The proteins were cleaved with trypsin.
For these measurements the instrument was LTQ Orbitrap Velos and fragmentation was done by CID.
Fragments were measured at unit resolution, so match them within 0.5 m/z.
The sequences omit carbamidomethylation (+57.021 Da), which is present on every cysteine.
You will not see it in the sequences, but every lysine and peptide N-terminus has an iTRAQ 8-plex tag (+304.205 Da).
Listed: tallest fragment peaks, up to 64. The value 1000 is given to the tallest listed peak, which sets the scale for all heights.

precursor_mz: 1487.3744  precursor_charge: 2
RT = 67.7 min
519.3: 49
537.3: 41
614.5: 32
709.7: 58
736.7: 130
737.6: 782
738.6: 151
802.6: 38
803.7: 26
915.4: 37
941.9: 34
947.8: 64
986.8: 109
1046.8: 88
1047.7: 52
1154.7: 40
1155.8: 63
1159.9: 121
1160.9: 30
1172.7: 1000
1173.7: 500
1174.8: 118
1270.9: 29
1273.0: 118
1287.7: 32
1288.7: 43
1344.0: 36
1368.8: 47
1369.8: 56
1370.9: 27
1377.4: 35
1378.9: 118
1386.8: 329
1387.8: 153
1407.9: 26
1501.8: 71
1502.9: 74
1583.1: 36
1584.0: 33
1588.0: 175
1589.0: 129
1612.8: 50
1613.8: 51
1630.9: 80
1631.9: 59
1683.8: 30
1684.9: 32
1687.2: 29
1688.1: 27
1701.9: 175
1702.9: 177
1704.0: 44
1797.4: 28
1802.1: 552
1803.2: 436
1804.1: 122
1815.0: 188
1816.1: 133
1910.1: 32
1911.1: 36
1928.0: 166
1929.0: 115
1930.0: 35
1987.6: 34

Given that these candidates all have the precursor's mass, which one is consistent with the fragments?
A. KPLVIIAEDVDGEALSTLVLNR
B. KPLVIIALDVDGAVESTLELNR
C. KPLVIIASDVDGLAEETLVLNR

KPLVIIAEDVDGEALSTLVLNR (A). Series b and y, matched ions: 21 for A, 10 for B and 12 for C.

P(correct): 0.99
Fragment matches: 1172.7: y11, 737.6: b1, 1802.1: b11, 1173.7: y11 13C, 1803.2: b11 13C, 1386.8: y13, 1815.0: y17, 1702.9: y16 13C, 1701.9: y16, 1588.0: b9, 1928.0: y18, 1387.8: y13 13C, 738.6: b1 13C, 1816.1: y17 13C, 1589.0: b9 13C, 1159.9: b5, 1273.0: b6, 1929.0: y18 13C, 986.8: y9, 1046.8: b4, 1630.9: y15, 1502.9: y14 13C, 1501.8: y14, 947.8: b3, 1155.8: y11-NH3, 1631.9: y15 13C, 709.7: a1, 1369.8: y13-NH3, 1047.7: b4 13C, 1368.8: y13-H2O, 1154.7: y11-H2O, 802.6: y7, 1344.0: b7, 1910.1: y18-H2O, 614.5: y5, 1287.7: y12, 1160.9: b5 13C, 1687.2: b10, 1370.9: y13-NH3 13C, 1688.1: b10 13C